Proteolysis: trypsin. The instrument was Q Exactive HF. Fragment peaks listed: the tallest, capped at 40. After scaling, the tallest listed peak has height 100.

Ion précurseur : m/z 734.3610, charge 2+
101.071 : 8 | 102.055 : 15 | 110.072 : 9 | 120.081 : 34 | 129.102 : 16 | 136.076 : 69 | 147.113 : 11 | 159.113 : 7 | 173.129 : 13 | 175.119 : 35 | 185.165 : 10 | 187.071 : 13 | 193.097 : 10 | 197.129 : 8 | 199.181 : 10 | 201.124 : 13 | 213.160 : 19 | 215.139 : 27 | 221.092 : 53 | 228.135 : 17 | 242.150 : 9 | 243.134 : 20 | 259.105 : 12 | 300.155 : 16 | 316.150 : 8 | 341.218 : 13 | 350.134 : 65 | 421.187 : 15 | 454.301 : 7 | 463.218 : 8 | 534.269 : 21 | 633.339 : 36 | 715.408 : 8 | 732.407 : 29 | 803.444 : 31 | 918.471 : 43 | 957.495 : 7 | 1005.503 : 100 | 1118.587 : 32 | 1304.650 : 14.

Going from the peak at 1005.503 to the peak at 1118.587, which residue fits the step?
The interval measures 113.084 and matches leucine or isoleucine (L/I), residue mass 113.084.

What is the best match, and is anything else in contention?
YGELSDAVVIMDR [0.99]

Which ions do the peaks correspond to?
102.055: immonium E
136.076: immonium Y
173.129: internal-LS-CO
175.119: y1
185.165: internal-VI-CO
187.071: internal-GE
193.097: a2
201.124: internal-LS
213.160: internal-VI
215.139: internal-EL-CO
221.092: b2
243.134: internal-EL
300.155: internal-GEL
316.150: internal-LSD
350.134: b3
421.187: y3
463.218: b4
534.269: y4
633.339: y5
732.407: y6
803.444: y7
918.471: y8
1005.503: y9
1118.587: y10
1304.650: y12

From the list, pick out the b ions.
b2, b3 and b4.

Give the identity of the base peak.
At m/z 1005.503: y9, corresponding to the last 9 residues (SDAVVIMDR), charge 1+.

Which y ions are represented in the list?
y1, y3, y4, y5, y6, y7, y8, y9, y10 and y12.